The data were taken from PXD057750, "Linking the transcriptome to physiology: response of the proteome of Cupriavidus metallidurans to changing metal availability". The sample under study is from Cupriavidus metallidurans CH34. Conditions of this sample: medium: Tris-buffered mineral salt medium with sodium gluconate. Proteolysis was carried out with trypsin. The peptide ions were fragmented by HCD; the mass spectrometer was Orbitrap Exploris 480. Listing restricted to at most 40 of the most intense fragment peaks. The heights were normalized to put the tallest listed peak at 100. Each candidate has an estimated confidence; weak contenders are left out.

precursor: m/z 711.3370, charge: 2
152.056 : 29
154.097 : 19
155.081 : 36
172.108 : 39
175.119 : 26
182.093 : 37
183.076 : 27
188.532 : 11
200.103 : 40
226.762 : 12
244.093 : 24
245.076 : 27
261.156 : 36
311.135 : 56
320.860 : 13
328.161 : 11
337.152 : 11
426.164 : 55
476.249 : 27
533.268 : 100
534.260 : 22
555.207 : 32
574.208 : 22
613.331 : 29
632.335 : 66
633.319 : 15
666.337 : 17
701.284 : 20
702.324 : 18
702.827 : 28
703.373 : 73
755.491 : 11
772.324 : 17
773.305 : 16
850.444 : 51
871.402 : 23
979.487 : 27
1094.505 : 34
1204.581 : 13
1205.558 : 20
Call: QAQDEFAVGSQNK (confidence 0.99)
PTMs: none
Precursor mass error: +0.8 ppm
Matched intensity: 76%
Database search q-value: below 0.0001
From protein: Acetyl-CoA acetyltransferase (Acetoacetyl-CoA thiolase) (phaA, Q1LNN6)
Location: 173-185
Organism: Cupriavidus metallidurans
Order not fixed by the main ion series: Q1-A2, S10-Q11, N12-K13
Ion assignments: 261.156: y2, 476.249: y4, 533.268: y5, 632.335: y6, 703.373: y7, 850.444: y8, 979.487: y9, 1094.505: y10, 200.103: b2, 328.161: b3, 1205.558: y11-NH3, 182.093: b2-H2O, 183.076: b2-NH3, 311.135: b3-NH3, 426.164: b4-NH3, 555.207: b5-NH3, 701.284: b6-H2O, 772.324: b7-H2O, 773.305: b7-NH3, 871.402: b8-H2O, 172.108: a2, 702.324: prec-H2O 2+, 702.827: prec-NH3 2+, 244.093: internal-QD, 245.076: internal-DE